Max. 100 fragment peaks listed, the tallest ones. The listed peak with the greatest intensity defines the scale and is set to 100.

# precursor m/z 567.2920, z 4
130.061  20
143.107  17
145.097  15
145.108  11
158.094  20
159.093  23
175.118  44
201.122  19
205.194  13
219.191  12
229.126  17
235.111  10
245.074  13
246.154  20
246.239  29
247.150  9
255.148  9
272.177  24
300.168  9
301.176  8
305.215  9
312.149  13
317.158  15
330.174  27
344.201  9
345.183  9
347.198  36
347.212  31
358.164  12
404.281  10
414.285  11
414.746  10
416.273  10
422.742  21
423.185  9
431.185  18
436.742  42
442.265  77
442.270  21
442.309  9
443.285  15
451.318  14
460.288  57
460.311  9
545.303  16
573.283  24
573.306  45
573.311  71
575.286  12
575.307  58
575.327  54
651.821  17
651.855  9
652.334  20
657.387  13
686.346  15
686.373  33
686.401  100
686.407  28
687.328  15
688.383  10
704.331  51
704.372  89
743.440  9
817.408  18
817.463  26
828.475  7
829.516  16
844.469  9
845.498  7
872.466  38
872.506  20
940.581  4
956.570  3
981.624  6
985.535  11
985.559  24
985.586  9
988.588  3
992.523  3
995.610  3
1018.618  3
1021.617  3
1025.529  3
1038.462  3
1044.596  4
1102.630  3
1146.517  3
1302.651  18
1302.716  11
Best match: [+304.2054]-HMLWISDDFLEDLTAR
Estimated probability: 0.99
Modifications: an iTRAQ 8-plex tag on the N-terminus
Chemical formula: C95[13C]7H156N25[15N]O30S
Calculated monoisotopic mass: 2265.1407 Da
Share of listed intensity explained: 38%
Backbone bonds with an ion: 11 of 15
Protein match: TLDc domain-containing protein (IFI44, A0ABI7XJS9)
Residues: 411-426
Residues whose order the peaks leave open: S6-D8, F9-E11
Annotation:
- 158.094: y1-NH3
- 159.093: immonium W
- 175.118: y1
- 229.126: y2-NH3
- 246.154: y2
- 330.174: y3-NH3
- 347.198: y3
- 414.285: a1
- 436.742: b4²⁺
- 442.270: b1
- 460.288: y4
- 573.311: b2
- 575.307: y5
- 651.821: b8²⁺
- 686.346: y6-H2O
- 686.401: b3
- 687.328: y6-NH3
- 872.466: b4
- 985.559: b5
- 1302.651: b8

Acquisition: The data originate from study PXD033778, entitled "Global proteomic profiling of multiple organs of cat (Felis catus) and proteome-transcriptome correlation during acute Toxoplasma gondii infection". The specimen is from Felis catus. Sample conditions: time: 7 days post-infection. The peptides come from proteins digested with trypsin. These spectra were measured on TripleTOF 5600.